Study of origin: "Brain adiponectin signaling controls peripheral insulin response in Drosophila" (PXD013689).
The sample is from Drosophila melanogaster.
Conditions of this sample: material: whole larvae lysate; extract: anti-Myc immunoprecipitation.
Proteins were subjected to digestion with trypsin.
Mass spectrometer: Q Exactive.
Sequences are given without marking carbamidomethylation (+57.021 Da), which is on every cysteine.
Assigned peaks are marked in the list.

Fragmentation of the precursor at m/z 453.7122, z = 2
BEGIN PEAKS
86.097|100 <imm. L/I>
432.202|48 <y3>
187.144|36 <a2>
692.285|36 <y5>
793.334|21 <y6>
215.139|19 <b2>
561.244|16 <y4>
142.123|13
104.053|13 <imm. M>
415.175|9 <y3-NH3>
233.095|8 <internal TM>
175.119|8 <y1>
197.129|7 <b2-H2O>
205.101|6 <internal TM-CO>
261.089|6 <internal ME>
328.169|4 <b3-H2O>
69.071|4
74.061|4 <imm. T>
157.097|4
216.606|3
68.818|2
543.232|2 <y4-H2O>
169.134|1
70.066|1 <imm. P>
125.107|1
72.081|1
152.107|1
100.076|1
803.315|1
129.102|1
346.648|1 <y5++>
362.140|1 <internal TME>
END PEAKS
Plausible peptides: {"ITMEPCR": "confident"}
Modified residues: only the fixed ones; Chemical formula: C36H63N11O12S2; Precursor mass error: -0.1 ppm; Explained intensity: 91%; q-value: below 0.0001; Taxon: Drosophila melanogaster; Observed mass: 905.410 Da